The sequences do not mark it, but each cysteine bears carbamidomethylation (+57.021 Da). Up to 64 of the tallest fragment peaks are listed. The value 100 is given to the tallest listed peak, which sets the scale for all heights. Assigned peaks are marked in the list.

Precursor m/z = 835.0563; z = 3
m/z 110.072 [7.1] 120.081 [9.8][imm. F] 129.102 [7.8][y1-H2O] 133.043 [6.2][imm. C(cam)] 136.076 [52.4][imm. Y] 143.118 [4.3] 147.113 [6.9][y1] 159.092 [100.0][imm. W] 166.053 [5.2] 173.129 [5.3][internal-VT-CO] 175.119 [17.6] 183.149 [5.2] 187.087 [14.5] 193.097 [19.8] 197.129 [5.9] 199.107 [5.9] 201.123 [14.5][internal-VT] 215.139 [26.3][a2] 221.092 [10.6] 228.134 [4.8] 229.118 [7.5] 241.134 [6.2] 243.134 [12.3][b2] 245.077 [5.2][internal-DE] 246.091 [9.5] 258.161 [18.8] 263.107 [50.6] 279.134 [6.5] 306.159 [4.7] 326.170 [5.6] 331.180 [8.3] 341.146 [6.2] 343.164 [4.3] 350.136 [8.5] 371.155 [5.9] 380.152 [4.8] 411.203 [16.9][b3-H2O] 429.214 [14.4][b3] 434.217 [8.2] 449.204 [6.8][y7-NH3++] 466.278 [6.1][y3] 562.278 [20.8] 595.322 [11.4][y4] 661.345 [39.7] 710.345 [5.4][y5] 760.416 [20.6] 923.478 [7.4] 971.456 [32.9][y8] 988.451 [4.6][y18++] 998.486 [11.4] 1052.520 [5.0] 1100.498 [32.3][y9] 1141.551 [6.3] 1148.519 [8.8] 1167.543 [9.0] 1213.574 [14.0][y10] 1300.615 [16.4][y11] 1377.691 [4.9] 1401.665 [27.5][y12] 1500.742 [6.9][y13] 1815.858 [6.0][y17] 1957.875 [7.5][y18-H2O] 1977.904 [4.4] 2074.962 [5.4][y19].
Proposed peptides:
1) ELWVCGNGSVTSIEGGFDEYRK	0.99
Chemical formula: C109H163N29O37S
Calculated monoisotopic mass: 2502.1485 Da
Precursor mass error: -0.6 ppm
Bonds covered: 14 of 21
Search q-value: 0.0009
Protein match: ATP-binding cassette sub-family F member 3 (LOC118267339, A0A9R0D1U9)
Protein's organism: Spodoptera frugiperda
Residues whose order the peaks leave open: E1-L2, G6-S9, G15-F17, Y20-R21

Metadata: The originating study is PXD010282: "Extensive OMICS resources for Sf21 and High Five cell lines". The study's record names Spodoptera frugiperda and Trichoplusia ni. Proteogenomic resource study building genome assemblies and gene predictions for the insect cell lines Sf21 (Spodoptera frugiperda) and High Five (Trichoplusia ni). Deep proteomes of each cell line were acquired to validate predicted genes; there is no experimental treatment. Recorded for this sample: strain: Sf21; material: cells; extract: tryptic peptides, high pH reversed-phase prefractionated; method: MaxQuant Andromeda peak list, HCD FTMS. Peptides were generated by digestion with trypsin. Charge deconvolution was applied to those fragments whose charge was readable.